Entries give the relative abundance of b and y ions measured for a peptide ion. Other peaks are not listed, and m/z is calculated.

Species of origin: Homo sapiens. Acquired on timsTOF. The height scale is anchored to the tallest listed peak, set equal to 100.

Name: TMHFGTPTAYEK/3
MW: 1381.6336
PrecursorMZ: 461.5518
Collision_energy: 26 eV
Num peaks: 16
233.10 32 b2
276.16 21 y2
354.68 94 y6^2
370.15 19 b3
386.68 48 b7^2
405.21 44 y7^2
437.20 12 b8^2
439.22 37 y3
510.26 46 y4
517.22 22 b4
574.24 36 b5
611.30 44 y5
675.29 100 b6
708.36 77 y6
866.43 19 y8
1013.49 26 y9

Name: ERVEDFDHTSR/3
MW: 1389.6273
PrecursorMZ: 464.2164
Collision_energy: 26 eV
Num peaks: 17
250.63 41 y4^2
262.15 19 y2
308.15 42 y5^2
363.20 69 y3
381.68 25 y6^2
439.19 51 y7^2
500.26 15 y4
503.71 16 y8^2
514.26 15 b4
514.73 32 b8^2
615.28 17 y5
629.29 100 b5
631.30 16 y10^2
762.35 25 y6
776.36 27 b6
877.38 26 y7
891.38 62 b7

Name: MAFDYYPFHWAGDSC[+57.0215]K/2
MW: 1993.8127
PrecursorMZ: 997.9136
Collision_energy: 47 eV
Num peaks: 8
307.14 79 y2
394.18 52 y3
465.18 100 b4
566.22 57 y5
791.31 38 b6
823.34 46 y7
960.40 50 y8
1358.57 42 b10

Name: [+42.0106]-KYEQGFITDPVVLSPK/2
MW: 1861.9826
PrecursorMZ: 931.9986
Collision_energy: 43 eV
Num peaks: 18
244.17 59 y2
331.20 86 y3
444.28 55 y4
463.22 100 b3
543.35 90 y5
591.28 79 b4
648.30 56 b5
739.47 72 y7
795.37 68 b6
854.50 89 y8
908.45 38 b7
955.55 38 y9
1068.63 29 y10
1124.53 66 b9
1272.72 49 y12
1320.65 51 b11
1400.78 45 y13
1419.72 68 b12

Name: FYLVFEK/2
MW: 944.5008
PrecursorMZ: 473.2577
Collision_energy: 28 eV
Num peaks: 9
276.16 55 y2
311.14 49 b2
423.22 97 y3
424.22 21 b3
522.29 66 y4
523.29 55 b4
635.38 100 y5
798.44 34 y6
799.40 42 b6

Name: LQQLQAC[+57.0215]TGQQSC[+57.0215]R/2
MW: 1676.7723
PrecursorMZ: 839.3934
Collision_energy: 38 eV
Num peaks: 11
242.15 73 b2
370.21 56 b3
611.35 41 b5
678.30 100 y5
682.39 76 b6
735.32 38 y6
836.37 85 y7
943.47 96 b8
996.40 49 y8
1195.49 98 y10
1343.64 56 b12

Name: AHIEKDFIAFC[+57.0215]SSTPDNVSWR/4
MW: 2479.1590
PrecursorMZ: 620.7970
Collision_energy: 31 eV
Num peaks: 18
322.19 47 b3
421.21 49 b7^2
437.21 82 y7^2
448.23 56 y3
451.23 45 b4
513.27 44 b9^2
547.30 42 y4
579.32 83 b5
586.81 32 b10^2
661.34 31 y5
666.82 53 b11^2
694.35 22 b6
776.37 59 y6
841.42 34 b7
873.42 100 y7
974.47 35 y8
1025.54 29 b9
1061.50 76 y9

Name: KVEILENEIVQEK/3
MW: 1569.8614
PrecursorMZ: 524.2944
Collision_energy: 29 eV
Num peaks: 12
308.69 72 y5^2
356.72 48 b6^2
404.21 34 y3
470.30 37 b4
503.28 96 y4
583.38 61 b5
616.37 100 y5
712.42 34 b6
745.41 42 y6
859.45 46 y7
955.51 30 b8
988.49 32 y8

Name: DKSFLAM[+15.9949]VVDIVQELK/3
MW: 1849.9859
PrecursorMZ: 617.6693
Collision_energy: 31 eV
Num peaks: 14
365.23 100 y6^2
454.73 65 b8^2
517.30 52 y4
591.31 81 b5
595.33 78 y10^2
616.37 82 y5
662.35 32 b6
729.45 72 y6
809.39 69 b7
844.48 65 y7
908.45 55 b8
943.55 45 y8
1042.61 36 y9
1122.55 45 b10

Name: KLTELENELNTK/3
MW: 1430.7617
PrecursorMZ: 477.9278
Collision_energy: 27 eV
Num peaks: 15
242.19 82 b2
248.16 20 y2
343.23 20 b3
362.20 79 y3
472.28 67 b4
475.29 39 y4
479.25 100 b8^2
585.36 34 b5
604.33 58 y5
643.34 45 b11^2
714.40 55 b6
718.37 46 y6
828.45 34 b7
847.42 25 y7
957.49 39 b8

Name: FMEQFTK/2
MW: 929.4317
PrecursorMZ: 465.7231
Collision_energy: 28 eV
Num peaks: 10
248.16 12 y2
279.12 9 b2
395.23 28 y3
408.16 10 b3
523.29 14 y4
536.22 15 b4
652.33 30 y5
683.29 17 b5
783.37 100 y6
784.33 18 b6

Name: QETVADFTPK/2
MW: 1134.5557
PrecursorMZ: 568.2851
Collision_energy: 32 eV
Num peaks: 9
244.17 48 y2
345.21 14 y3
492.28 20 y4
607.31 33 y5
644.29 23 b6
678.35 100 y6
777.41 70 y7
878.46 27 y8
1007.50 26 y9

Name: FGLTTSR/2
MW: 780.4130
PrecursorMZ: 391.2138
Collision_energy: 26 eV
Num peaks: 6
205.10 25 b2
318.18 13 b3
363.20 17 y3
464.25 31 y4
577.33 18 y5
634.35 100 y6